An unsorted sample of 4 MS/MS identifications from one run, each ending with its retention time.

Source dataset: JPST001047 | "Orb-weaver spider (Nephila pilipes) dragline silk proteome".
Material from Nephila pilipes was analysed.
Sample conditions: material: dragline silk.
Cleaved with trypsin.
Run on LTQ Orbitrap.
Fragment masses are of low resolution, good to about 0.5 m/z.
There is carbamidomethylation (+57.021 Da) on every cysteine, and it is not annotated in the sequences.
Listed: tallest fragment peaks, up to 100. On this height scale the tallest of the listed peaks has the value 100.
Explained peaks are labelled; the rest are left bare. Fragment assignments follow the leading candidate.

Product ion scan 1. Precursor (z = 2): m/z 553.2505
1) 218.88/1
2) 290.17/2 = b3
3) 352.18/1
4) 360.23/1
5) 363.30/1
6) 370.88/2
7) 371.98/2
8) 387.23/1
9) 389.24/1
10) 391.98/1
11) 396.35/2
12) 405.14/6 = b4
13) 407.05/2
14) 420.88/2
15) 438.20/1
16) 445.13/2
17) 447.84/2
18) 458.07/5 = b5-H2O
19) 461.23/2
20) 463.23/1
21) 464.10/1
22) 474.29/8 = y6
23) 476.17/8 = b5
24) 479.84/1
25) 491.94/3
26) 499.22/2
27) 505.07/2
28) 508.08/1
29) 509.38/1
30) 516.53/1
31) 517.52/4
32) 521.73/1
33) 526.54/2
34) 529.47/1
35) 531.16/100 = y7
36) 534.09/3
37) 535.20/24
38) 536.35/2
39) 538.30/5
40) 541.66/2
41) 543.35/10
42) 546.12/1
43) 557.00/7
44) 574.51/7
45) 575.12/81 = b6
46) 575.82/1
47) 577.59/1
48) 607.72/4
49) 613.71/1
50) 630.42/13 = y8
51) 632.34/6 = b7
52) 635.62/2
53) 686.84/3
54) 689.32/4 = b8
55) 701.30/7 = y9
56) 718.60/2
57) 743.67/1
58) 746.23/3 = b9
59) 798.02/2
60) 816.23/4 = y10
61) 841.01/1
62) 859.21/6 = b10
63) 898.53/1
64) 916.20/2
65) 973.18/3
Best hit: SMADAVGGGLGGN
Chance of being right: 0.99
Retention time: 47.4 min

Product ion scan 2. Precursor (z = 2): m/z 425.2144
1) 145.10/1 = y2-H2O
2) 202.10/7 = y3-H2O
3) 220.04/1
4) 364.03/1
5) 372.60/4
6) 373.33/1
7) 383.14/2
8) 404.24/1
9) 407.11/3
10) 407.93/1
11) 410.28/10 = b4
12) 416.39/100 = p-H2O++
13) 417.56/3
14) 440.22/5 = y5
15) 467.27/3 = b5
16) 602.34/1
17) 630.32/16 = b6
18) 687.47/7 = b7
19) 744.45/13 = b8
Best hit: RGPVGYGGS
Chance of being right: 0.99
Retention time: 28.0 min

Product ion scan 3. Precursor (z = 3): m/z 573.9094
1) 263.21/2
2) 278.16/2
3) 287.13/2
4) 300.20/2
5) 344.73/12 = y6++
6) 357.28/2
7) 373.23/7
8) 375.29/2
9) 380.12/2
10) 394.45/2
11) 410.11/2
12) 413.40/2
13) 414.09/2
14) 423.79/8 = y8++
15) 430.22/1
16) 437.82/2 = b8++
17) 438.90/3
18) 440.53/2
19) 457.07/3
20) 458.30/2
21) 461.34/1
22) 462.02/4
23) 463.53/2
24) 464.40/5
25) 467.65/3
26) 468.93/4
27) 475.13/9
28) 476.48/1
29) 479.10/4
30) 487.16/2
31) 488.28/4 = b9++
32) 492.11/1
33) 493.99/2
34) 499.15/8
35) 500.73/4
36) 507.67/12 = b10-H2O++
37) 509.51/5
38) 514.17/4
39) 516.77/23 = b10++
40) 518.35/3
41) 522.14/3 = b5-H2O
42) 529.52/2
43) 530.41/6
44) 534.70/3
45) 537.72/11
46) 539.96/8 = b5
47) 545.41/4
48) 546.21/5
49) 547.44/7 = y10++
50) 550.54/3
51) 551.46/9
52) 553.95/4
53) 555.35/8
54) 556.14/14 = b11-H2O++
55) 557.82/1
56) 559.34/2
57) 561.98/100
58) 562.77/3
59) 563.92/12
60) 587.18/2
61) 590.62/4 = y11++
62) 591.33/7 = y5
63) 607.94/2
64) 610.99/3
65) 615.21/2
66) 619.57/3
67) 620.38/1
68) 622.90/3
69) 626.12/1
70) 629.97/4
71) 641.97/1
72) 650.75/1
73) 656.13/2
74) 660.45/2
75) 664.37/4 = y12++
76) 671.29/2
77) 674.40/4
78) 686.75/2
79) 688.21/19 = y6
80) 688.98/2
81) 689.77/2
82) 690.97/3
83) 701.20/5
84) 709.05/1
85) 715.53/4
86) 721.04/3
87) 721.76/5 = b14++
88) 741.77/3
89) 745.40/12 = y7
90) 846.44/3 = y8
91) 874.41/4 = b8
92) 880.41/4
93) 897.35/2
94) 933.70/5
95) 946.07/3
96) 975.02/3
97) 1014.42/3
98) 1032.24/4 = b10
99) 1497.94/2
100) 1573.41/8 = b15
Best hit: ASFSM(+15.99)SCSTGPQGQMK
Chance of being right: 0.99
Retention time: 35.6 min

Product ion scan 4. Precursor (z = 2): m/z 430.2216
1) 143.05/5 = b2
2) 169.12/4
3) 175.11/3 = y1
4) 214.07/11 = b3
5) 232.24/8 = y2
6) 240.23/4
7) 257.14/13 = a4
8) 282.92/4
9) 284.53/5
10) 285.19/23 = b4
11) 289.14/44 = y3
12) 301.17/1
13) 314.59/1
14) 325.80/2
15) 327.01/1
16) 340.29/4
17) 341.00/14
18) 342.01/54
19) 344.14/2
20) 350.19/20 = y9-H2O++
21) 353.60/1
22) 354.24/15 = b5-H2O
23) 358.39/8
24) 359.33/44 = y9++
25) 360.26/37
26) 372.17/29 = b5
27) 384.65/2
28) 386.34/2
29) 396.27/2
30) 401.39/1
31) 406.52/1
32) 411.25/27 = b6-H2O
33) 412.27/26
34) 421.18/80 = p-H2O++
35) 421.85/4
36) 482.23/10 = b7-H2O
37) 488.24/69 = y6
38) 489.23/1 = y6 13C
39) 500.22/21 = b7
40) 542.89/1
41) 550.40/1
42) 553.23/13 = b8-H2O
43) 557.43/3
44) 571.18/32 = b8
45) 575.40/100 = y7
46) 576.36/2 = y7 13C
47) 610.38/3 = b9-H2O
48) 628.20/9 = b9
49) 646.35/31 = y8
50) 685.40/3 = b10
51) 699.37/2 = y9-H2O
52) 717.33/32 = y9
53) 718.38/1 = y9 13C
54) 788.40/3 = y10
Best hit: AAAASGAAGGR
Chance of being right: 0.99
Retention time: 18.4 min